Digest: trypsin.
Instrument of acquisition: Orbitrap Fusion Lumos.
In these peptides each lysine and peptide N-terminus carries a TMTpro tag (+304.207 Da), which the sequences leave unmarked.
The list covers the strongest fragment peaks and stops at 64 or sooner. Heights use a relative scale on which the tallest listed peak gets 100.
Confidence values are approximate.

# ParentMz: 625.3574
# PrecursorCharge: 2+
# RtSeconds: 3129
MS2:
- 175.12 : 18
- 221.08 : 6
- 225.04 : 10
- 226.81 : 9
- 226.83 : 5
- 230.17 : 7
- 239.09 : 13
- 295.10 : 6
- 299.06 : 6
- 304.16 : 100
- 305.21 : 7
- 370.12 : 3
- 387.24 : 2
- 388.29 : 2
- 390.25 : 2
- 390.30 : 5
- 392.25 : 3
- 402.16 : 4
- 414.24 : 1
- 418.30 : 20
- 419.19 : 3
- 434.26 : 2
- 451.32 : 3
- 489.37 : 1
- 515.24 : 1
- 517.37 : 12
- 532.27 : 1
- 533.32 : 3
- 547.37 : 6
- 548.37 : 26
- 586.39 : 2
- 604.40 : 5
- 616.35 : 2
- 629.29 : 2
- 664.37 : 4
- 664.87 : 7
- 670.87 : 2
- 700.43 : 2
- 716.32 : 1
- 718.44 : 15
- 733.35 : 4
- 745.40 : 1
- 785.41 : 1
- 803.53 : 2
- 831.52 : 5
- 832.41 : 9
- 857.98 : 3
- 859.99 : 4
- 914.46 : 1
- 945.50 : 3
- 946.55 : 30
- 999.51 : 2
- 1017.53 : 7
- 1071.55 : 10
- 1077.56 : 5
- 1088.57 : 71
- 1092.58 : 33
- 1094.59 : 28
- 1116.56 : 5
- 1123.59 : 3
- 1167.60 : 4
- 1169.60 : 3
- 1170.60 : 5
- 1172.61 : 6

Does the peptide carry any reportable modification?
No reportable modification.

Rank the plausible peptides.
1. LVSNIDER	99%

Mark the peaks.
175.12  y1
304.16  y2
419.19  y3
532.27  y4
733.35  y6
832.41  y7
418.30  b1
517.37  b2
604.40  b3
718.44  b4
831.52  b5
946.55  b6
402.16  y3-NH3
515.24  y4-NH3
629.29  y5-NH3
716.32  y6-NH3
586.39  b3-H2O
700.43  b4-H2O
390.30  a1
489.37  a2
803.53  a5
616.35  precursor-H2O++
414.24  internal VSNI
305.21  tag ion